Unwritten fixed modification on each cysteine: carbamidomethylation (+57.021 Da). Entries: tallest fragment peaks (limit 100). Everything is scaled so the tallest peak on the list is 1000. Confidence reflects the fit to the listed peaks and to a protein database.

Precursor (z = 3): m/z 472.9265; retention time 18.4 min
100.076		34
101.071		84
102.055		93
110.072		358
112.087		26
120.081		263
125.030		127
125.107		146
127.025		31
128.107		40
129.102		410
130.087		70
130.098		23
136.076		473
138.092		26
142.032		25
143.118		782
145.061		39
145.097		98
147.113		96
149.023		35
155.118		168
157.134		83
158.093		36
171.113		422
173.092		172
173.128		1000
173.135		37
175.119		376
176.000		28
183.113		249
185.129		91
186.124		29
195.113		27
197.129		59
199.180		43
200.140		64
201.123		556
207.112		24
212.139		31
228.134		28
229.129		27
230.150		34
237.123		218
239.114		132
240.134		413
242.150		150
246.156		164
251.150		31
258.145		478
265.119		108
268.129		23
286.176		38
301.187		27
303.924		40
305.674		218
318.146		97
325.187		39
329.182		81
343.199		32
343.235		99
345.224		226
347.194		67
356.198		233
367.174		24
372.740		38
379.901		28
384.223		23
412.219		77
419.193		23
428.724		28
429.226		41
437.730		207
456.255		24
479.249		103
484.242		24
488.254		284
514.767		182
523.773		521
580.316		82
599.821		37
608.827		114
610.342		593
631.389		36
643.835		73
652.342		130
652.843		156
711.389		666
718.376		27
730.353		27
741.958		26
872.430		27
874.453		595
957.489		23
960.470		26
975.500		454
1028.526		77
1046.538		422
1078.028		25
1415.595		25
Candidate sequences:
1) LSGIATYTHQVAR 99%
Elemental formula: C62H101N19O19 | Share of listed intensity explained: 82% | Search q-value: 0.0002 | Protein: Probable nicotinate-nucleotide pyrophosphorylase [carboxylating] (nadC, A0AAQ2UAS2) | Location: 119-131 | Organism: Roseburia intestinalis | Neutral mass: 1415.758 Da | Residues the ladder does not order: H9-Q10
Fragment matches: 101.071 Imm-Q, 110.072 Imm-H, 112.087 Imm-R-NH3, 136.076 Imm-Y, 143.118 int GI-CO, 145.061 int SG, 145.097 int AT-CO, 157.134 int IA-CO, 158.093 y1-NH3, 171.113 int GI, 173.092 int AT, 173.128 a2, 175.119 y1, 183.113 b2-H2O, 185.129 int IA, 200.140 int QV-CO, 201.123 b2, 228.134 int QV, 229.129 y2-NH3, 230.150 a3, 237.123 int TY-CO, 239.114 int TH, 240.134 b3-H2O, 242.150 int GIA, 246.156 y2, 258.145 b3, 265.119 int TY, 286.176 int IAT, 305.674 y5++, 329.182 int SGIA, 343.199 int GIAT, 345.224 y3, 347.194 y6-H2O++, 356.198 y6++, 367.174 int THQ, 428.724 y7-H2O++, 437.730 y7++, 456.255 y4-NH3, 479.249 y8-H2O++, 488.254 y8++, 514.767 y9-H2O++, 523.773 y9++, 580.316 y10++, 599.821 y11-H2O++, 608.827 y11++, 610.342 y5, 652.342 y12++, 652.843 y12++ 13C, 711.389 y6, 874.453 y7, 957.489 y8-H2O, 975.500 y8, 1028.526 y9-H2O, 1046.538 y9

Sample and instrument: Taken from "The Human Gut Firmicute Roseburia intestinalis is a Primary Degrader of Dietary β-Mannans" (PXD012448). Organism: Roseburia intestinalis L1-82. Conditions of this sample: strain: L1-82; genome: PRJNA30005; medium: YCFA with 0.5% acetylated galactoglucomannan; time: mid-exponential phase. Enzymatic digestion was performed using trypsin. Which instrument and fragmentation? Q Exactive and HCD.